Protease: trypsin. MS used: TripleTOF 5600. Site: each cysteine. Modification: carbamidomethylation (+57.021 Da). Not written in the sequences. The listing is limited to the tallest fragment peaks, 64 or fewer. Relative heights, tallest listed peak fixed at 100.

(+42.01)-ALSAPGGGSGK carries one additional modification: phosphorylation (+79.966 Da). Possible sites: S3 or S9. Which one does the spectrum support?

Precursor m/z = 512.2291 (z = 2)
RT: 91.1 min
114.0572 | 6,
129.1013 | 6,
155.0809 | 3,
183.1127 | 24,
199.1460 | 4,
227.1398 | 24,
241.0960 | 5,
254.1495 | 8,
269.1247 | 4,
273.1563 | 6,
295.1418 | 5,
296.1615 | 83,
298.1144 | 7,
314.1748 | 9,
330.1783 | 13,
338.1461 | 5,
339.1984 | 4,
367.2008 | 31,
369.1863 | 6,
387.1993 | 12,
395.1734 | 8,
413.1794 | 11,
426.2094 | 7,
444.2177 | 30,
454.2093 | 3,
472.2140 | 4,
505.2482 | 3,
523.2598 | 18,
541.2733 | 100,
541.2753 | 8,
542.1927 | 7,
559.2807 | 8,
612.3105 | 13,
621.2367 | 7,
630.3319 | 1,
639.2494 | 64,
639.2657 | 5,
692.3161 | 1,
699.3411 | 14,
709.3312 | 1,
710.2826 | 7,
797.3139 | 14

Answer: S9 ((+42.01)-ALSAPGGGS(+79.97)GK). S9 fits b3 at 314.1748, y7 at 639.2494 and y8 at 710.2826; the alternative, S3, fails to.

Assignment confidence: 99%
Assignments: 541.2733 is y7-98, 296.1615 is b3-18, 639.2494 is y7, 367.2008 is b4-18, 444.2177 is y6-98, 227.1398 is b2, 797.3139 is y9, 699.3411 is y9-98, 612.3105 is y8-98, 330.1783 is y4-98, 387.1993 is y5-98, 314.1748 is b3, 710.2826 is y8, 621.2367 is y7-18, 542.1927 is y6, 273.1563 is y3-98, 129.1013 is y1-18, 114.0572 is b1, 199.1460 is a2, 269.1247 is internal PGGG, 155.0809 is internal PG